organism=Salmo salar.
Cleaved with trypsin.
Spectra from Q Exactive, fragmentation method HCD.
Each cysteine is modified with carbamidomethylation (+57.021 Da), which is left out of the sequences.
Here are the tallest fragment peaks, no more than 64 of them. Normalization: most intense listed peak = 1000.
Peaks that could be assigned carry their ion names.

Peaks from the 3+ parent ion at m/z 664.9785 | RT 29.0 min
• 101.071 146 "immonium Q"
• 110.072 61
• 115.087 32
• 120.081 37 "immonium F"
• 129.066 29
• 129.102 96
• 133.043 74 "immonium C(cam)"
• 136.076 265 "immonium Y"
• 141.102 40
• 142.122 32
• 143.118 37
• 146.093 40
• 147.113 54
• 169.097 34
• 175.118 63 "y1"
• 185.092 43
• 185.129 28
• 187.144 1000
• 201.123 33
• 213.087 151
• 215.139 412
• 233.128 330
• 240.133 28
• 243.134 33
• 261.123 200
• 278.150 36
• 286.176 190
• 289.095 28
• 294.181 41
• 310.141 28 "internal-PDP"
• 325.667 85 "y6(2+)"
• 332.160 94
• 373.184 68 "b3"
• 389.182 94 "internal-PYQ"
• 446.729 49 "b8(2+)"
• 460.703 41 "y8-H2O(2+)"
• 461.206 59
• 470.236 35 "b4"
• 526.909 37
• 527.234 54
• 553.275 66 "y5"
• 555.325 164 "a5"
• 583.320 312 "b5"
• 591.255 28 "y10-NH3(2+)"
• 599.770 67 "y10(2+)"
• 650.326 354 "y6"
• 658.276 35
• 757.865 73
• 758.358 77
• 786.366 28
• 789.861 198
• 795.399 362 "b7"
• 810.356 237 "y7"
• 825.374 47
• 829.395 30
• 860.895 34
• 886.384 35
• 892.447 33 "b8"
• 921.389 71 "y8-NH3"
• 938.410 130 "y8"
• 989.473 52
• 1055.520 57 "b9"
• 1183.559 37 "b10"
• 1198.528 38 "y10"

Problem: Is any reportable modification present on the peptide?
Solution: Nope.

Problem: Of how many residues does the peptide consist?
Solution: Number of residues: 17.

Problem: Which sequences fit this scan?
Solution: RSEPIPDPYQCPSGFSR - 99%

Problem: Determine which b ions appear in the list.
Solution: b3, b4, b5, b7, b8, b9 and b10.

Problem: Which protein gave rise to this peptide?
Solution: C-type lectin domain-containing protein (LOC106565579, A0A1S3LBJ3), residues 42 to 58.